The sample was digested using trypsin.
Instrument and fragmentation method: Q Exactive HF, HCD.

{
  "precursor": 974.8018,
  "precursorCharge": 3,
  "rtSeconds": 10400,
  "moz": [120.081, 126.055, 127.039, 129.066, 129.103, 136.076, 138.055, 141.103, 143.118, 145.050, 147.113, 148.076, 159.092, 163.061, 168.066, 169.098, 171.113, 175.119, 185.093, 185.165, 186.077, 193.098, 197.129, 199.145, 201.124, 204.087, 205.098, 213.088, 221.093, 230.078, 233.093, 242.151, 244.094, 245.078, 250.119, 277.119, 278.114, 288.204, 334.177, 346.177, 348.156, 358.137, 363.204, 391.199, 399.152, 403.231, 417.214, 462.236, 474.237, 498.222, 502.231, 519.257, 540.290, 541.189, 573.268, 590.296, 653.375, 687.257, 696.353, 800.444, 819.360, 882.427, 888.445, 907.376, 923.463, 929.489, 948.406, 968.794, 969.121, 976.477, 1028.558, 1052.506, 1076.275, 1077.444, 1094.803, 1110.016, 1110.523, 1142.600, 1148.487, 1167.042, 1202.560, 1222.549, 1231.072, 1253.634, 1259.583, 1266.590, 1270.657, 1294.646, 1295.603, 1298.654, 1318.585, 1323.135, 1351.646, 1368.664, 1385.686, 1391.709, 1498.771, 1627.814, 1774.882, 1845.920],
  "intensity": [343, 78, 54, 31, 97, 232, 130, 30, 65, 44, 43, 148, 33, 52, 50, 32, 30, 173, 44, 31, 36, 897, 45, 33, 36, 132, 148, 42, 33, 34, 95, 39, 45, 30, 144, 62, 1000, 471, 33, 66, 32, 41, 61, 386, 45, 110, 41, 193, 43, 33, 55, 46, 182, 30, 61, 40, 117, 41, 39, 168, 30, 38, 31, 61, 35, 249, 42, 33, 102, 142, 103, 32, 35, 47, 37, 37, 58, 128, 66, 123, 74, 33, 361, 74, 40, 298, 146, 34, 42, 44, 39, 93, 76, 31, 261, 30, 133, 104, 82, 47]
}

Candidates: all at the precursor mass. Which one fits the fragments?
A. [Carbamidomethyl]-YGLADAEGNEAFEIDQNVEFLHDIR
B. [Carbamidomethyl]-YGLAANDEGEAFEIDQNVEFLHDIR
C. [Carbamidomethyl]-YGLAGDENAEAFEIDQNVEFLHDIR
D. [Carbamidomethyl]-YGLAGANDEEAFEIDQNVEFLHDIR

[Carbamidomethyl]-YGLAGANDEEAFEIDQNVEFLHDIR, listed as D. b and y ions matched in the spectrum: 27 for A, 27 for B, 29 for C and 34 for D.

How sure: fairly high
Identified fragments: 120.08 = imm F | 129.07 = internal AG | 136.08 = imm Y | 143.12 = internal GL-CO | 171.11 = internal GL | 175.12 = y1 | 193.10 = a1 | 221.09 = b1 | 230.08 = internal ND | 242.15 = internal GLA | 244.09 = internal DQ | 245.08 = internal DE | 250.12 = a2 | 277.12 = internal FE | 278.11 = b2 | 288.20 = y2 | 348.16 = internal EAF | 358.14 = internal DQN | 363.20 = a3 | 391.20 = b3 | 403.23 = y3 | 462.24 = b4 | 519.26 = b5 | 540.29 = y4 | 590.30 = b6 | 653.38 = y5 | 800.44 = y6 | 819.36 = b8 | 882.43 = y23+++ | 923.46 = y15++ | 929.49 = y7 | 948.41 = b9 | 968.79 = parent-H2O+++ | 969.12 = parent-NH3+++ | 1028.56 = y8 | 1052.51 = y17++ | 1077.44 = b10 | 1110.02 = y18++ | 1110.52 = y18++ iso1 | 1142.60 = y9 | 1148.49 = b11 | 1167.04 = y19++ | 1202.56 = y20++ | 1222.55 = y21-NH3++ | 1231.07 = y21++ | 1253.63 = y10-NH3 | 1266.59 = y22++ | 1270.66 = y10 | 1323.14 = y23++ | 1351.65 = y24++ | 1368.66 = y11-NH3 | 1385.69 = y11 | 1498.77 = y12 | 1627.81 = y13 | 1774.88 = y14 | 1845.92 = y15